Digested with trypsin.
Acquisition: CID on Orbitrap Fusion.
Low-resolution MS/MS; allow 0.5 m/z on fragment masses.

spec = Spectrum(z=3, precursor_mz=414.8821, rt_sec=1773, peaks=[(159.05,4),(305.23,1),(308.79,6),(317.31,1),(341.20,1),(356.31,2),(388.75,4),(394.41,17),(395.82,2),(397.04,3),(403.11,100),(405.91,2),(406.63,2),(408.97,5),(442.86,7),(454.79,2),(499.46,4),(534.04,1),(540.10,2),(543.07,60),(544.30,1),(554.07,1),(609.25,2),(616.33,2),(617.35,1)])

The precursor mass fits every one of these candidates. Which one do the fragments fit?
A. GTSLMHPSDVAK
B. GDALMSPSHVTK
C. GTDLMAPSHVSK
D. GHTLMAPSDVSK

GTSLMHPSDVAK (A). Matching b and y ions: 8 for A, 0 for B, 2 for C and 2 for D.

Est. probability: 99%
Fragment annotation: 308.79: y6 2+ | 442.86: y8 2+ | 499.46: y9 2+ | 543.07: y10 2+ | 159.05: b2 | 454.79: b9-H2O 2+ | 408.97: precursor-H2O 3+